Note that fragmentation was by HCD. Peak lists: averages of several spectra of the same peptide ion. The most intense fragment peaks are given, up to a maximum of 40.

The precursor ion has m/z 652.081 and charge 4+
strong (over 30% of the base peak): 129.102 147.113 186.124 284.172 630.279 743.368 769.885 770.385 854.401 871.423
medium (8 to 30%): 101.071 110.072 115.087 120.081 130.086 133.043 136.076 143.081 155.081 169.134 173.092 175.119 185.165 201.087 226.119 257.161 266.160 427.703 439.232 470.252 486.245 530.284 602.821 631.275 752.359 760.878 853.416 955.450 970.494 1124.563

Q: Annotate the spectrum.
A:
ion	m/z
y1	147.113
y2	284.172
y3	470.252
y4	630.279
y5	743.368
y6	871.423
y7	970.494
y9	1124.563
b2	201.087
b15(2+)	769.885
y1-H2O	129.102
y1-NH3	130.086
y2-H2O	266.160
y6-NH3(2+)	427.703
b5-H2O	439.232
b8-H2O	752.359
b12-H2O(2+)	602.821
b15-H2O(2+)	760.878
a2	173.092
AA-CO internal	115.087
AA internal	143.081
GP internal	155.081
GK internal	186.124
AGK internal	257.161
Imm-Q	101.071
Imm-H	110.072
Imm-C(cam)	133.043
y4+i	631.275
b15(2+)+i	770.385

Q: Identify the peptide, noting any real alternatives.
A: EAAGKPTDKPNLVC[Carbamidomethyl]GPVQIC[Carbamidomethyl]WHK, 0.99